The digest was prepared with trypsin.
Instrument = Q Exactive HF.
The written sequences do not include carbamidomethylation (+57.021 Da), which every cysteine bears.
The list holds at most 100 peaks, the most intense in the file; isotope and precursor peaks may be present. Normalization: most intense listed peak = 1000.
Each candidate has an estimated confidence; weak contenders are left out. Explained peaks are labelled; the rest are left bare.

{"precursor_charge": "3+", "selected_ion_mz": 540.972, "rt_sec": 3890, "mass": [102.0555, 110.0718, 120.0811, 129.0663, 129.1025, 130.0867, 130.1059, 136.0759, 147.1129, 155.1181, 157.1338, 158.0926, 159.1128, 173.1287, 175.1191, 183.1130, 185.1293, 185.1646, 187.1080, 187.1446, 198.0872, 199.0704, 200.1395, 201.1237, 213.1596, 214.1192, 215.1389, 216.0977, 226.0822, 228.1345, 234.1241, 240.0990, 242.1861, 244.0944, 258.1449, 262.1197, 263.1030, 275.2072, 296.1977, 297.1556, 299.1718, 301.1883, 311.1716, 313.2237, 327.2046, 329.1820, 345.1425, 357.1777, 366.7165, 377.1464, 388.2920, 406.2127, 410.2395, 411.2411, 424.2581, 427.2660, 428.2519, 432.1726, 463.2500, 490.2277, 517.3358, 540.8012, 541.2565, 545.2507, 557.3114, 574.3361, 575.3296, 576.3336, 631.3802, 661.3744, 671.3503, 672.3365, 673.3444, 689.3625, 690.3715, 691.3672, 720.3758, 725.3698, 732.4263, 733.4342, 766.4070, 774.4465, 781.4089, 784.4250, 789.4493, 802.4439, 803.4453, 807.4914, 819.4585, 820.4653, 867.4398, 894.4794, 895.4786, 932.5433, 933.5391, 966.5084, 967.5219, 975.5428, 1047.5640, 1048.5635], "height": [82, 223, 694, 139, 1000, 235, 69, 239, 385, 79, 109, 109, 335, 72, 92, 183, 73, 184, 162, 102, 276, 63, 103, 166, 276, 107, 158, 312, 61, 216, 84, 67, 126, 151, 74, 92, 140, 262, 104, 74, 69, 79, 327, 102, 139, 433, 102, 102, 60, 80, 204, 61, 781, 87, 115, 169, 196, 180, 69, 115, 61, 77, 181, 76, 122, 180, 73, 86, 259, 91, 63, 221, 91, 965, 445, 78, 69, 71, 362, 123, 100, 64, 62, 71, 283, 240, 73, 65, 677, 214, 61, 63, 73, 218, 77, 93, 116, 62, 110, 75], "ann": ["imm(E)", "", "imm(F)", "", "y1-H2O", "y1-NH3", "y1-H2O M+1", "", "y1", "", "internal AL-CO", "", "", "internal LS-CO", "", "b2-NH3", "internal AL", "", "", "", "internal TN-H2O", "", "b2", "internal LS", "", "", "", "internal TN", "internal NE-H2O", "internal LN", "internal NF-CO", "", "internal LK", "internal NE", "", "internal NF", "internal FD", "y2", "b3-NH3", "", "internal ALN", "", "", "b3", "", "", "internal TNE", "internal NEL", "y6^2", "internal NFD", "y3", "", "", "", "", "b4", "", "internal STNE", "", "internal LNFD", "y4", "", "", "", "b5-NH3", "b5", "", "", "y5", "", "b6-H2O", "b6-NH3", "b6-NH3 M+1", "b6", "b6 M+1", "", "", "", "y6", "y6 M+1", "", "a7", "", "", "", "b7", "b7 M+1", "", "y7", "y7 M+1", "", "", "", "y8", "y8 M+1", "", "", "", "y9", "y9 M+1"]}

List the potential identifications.
KALNFDLSTNELKK
Conf.: 99%

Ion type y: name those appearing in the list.
y1, y2, y3, y4, y5, y6, y7, y8 and y9.